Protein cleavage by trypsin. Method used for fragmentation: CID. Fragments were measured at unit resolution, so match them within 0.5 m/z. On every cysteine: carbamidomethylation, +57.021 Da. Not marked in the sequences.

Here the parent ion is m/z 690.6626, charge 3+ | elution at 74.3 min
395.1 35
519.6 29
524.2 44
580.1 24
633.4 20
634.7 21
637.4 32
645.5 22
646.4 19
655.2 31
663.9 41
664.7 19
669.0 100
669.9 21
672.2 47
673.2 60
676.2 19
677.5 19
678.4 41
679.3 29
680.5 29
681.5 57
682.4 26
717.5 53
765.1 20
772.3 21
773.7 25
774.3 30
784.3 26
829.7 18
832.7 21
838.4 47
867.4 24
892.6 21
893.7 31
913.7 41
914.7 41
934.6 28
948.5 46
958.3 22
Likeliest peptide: LEEGDQASQLSQFLEGYR (high)
Mods: none; Bond coverage: 9 of 17; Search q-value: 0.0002; Measured neutral mass: 2068.966 Da; Residues the ladder does not order: L1-Q6, A7-Q9, L10-S11
Ions assigned: b13++ = 717.5, b6 = 672.2, b15++ = 838.4, b17++ = 948.5, y4 = 524.2, y3 = 395.1, y5 = 637.4, b14++ = 774.3, y6 = 784.3, b11++ = 580.1, b16++ = 867.4, b9 = 958.3, b12-H2O++ = 634.7